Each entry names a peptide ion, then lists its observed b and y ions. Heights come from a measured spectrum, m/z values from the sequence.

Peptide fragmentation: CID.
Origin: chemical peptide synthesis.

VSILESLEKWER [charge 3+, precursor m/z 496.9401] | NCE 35
187.108 10 b2
300.192 2 b3
413.276 2 b4
474.251 7 y7++
490.241 2 y3
538.772 14 y8++
595.314 65 y9++
651.856 100 y10++
695.372 77 y11++

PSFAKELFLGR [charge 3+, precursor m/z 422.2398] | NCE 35
173.116 2 y3++
175.119 2 y1
185.092 11 b2
232.140 24 y2
246.650 6 y4++
266.150 1 b5++
303.192 2 y5++
330.671 13 b6++
332.160 6 b3
345.224 47 y3
367.713 1 y6++
387.213 25 b7++
403.198 22 b4
431.761 11 y7++
460.747 8 b8++
467.279 18 y8++
492.293 55 y4
517.289 3 b9++
531.293 11 b5
540.814 72 y9++
584.330 100 y10++
605.377 23 y5
660.335 4 b6
734.420 13 y6
773.419 3 b7
862.515 1 y7
920.488 2 b8

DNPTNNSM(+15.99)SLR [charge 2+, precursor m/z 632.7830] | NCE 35
230.077 1 b2
375.235 3 y3
428.178 1 b4
518.248 100 y9++
522.270 2 y4
575.269 4 y10++
609.302 4 y5
723.345 5 y6
837.388 5 y7
938.436 2 y8
1035.489 4 y9

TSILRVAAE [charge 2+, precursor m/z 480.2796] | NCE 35
148.060 23 y1
189.087 14 b2
219.098 59 y2
290.135 6 y3
302.171 10 b3
371.235 6 b7++
386.240 25 y7++
389.203 19 y4
406.753 18 b8++
415.255 10 b4
429.756 3 y8++
545.304 29 y5
571.356 16 b5
658.388 53 y6
670.425 16 b6
741.462 100 b7
771.472 43 y7
812.499 51 b8
858.504 2 y8

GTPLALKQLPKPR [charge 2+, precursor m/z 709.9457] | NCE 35
272.172 5 y2
341.218 3 b7++
369.213 2 b4
400.267 2 y3
440.250 7 b5
490.324 3 y8++
497.319 34 y4
525.843 7 y9++
553.334 11 b6
582.385 3 y10++
610.404 22 y5
622.890 3 b12++
630.911 100 y11++
681.429 12 b7
738.462 43 y6
809.488 8 b8
866.557 31 y7
922.572 15 b9
979.641 23 y8
1019.625 2 b10
1050.678 13 y9
1147.720 3 b11
1163.762 2 y10
1244.772 2 b12
1260.815 2 y11

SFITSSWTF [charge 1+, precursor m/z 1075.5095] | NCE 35
348.192 2 b3
449.239 6 b4
536.271 9 b5
540.245 7 y4
623.304 22 b6
627.277 5 y5
728.325 35 y6
809.383 65 b7
841.409 28 y7
910.430 100 b8

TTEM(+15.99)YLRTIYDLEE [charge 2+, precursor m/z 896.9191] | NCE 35
277.103 4 y2
390.187 6 y3
505.214 10 y4
506.742 4 b8++
563.284 7 b9++
642.244 3 b5
644.816 3 b10++
668.277 29 y5
702.329 47 b11++
755.328 6 b6
758.871 60 b12++
781.361 7 y6
795.871 4 y12++
823.393 100 b13++
846.395 2 y13++
882.409 4 y7
911.429 14 b7
1012.477 9 b8
1038.510 11 y8
1125.561 60 b9
1151.594 3 y9
1288.624 44 b10
1314.658 2 y10
1403.651 24 b11
1516.735 34 b12

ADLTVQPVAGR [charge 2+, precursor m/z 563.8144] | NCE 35
232.140 6 y2
300.155 5 b3
303.178 6 y3
401.203 14 b4
402.246 3 y4
414.240 3 y8++
470.782 19 y9++
499.299 73 y5
500.271 55 b5
528.296 1 y10++
627.357 100 y6
628.330 57 b6
726.426 32 y7
824.451 5 b8
827.473 18 y8
895.488 7 b9

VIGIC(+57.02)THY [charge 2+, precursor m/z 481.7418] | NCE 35
182.081 3 y1
213.160 24 b2
270.181 4 b3
375.666 2 y6++
383.265 6 b4
391.205 3 b7++
420.188 2 y3
432.208 8 y7++
580.218 17 y4
693.302 3 y5
750.324 100 y6
781.403 4 b7
863.408 2 y7

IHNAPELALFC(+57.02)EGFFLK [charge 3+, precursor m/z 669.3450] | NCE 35
260.197 5 y2
388.208 3 b7++
407.265 20 y3
423.727 22 b8++
436.230 1 b4
450.718 4 y7++
480.269 29 b9++
524.252 15 y8++
553.803 18 b10++
554.334 31 y4
580.794 8 y9++
611.355 18 y5
616.313 5 y10++
633.819 11 b11++
698.340 23 b12++
726.851 23 b13++
740.398 15 y6
775.410 4 b7
800.385 40 b14++
846.447 20 b8
873.919 35 b15++
900.428 32 y7
930.461 100 b16++
959.531 16 b9
1047.497 30 y8
1106.599 3 b10
1160.581 5 y9

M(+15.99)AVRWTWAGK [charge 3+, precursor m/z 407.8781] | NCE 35
275.171 43 y3
381.192 43 b6++
452.743 29 y7++
461.251 71 y4
474.249 14 b4
502.277 100 y8++
538.261 71 b9++